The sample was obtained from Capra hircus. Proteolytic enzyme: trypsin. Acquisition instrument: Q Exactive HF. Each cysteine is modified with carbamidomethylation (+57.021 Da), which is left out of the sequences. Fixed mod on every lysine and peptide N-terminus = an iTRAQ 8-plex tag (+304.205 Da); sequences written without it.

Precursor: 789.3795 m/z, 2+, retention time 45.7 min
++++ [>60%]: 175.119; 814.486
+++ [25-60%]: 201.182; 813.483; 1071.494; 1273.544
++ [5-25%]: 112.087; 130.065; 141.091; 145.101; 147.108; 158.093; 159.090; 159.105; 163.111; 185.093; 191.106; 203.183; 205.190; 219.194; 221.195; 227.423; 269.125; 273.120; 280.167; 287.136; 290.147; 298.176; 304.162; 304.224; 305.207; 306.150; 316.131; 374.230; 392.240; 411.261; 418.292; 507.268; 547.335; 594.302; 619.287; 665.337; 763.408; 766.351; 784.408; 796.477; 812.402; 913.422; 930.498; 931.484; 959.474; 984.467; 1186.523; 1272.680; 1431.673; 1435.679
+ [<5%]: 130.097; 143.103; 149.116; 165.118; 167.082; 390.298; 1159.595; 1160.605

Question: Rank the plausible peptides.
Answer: SDSAFFWEER [99%]

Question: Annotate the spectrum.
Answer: {"112.087": "immonium R-17", "158.093": "y1-17", "159.090": "immonium W", "175.119": "y1", "287.136": "y2-17", "304.162": "y2", "392.240": "b1", "507.268": "b2", "594.302": "b3", "619.287": "y4", "665.337": "b4", "766.351": "y5", "812.402": "b5", "913.422": "y6", "931.484": "a6", "959.474": "b6", "984.467": "y7", "1071.494": "y8", "1186.523": "y9"}

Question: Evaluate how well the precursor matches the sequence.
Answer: The m/z calculates to 789.3805, so the error is -1.3 ppm.

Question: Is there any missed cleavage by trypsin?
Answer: Missed cleavages: none.